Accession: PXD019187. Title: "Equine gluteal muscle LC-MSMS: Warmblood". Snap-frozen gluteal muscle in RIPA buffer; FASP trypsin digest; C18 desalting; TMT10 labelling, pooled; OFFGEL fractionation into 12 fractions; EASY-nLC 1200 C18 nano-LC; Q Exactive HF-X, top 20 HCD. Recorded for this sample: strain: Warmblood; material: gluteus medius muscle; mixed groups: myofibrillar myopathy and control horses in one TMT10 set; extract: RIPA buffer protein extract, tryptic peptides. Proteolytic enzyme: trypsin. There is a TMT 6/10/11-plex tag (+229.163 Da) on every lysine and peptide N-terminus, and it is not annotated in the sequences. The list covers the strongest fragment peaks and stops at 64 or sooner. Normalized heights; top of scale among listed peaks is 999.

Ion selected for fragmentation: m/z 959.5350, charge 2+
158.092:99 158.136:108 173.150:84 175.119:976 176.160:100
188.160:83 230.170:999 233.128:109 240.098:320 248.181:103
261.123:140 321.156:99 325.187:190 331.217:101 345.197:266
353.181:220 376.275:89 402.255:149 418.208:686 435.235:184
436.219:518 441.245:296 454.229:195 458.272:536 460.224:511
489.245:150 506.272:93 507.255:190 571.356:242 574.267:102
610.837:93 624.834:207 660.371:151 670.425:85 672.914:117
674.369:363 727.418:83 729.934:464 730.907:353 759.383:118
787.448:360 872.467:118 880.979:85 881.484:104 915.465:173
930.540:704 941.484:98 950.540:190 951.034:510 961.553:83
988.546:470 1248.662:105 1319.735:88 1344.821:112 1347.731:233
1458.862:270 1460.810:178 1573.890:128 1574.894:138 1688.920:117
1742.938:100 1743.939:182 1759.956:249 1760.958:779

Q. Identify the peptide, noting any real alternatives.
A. DDNGKPYVLPSVR
How sure: almost certain

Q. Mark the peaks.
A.
whole tag 230.17
y1 175.12
y8 930.54
y4 458.27
b2 460.22
parent-NH3^2+ 951.03
b5 988.55
y11^2+ 729.93
b8^2+ 674.37
y12^2+ 787.45
b9^2+ 730.91
y4-NH3 441.25
y11 1458.86
b1 345.20
y5 571.36
b8 1347.73
b7^2+ 624.83
parent-H2O^2+ 950.54
b9 1460.81
int(PY) 261.12
y12 M+1 1574.89
y12 1573.89
y10^2+ 672.91
y10 1344.82
int(PY-CO) 233.13
b7 1248.66
b3 574.27
y1-NH3 158.09
a8 1319.74
y6 670.43

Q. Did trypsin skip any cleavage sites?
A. Zero.

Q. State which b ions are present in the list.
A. b1, b2, b3, b5, b7, b8 and b9.